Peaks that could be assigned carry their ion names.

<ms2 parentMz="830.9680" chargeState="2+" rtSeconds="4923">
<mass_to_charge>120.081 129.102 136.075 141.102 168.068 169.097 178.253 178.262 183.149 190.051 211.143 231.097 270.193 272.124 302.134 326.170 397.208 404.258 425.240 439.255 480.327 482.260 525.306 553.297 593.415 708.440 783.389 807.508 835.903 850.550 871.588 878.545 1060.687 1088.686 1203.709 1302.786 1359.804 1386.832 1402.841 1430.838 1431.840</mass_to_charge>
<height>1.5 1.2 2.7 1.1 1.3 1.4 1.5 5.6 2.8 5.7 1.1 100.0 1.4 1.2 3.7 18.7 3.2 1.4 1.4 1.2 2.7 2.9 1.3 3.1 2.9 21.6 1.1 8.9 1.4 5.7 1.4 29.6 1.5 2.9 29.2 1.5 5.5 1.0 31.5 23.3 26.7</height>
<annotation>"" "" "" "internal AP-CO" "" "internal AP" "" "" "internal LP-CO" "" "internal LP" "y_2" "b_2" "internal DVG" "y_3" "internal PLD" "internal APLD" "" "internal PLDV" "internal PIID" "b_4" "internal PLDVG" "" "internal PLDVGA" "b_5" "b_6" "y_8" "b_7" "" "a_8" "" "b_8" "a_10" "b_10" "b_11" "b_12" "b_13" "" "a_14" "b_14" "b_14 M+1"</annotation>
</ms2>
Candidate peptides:
#1 RLPIIDVAPLDVGAPD (99%)
Modifications: none
Chemical formula: C75H125N19O23
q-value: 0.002
Protein match: Collagen alpha-1(I) chain (COL1A1, P02452)
Protein positions: 1436-1451
Precursor neutral mass: 1659.921 Da

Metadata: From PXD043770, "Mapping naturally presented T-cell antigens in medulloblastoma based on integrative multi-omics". Taxonomy: Homo sapiens. Experimental condition: material: brain tumor tissue; clinical group: medulloblastoma; extract: HLA class II immunoprecipitation (Tü39 and L243). Digestion enzyme: none used. Spectra were recorded on Orbitrap Fusion Lumos using HCD fragmentation.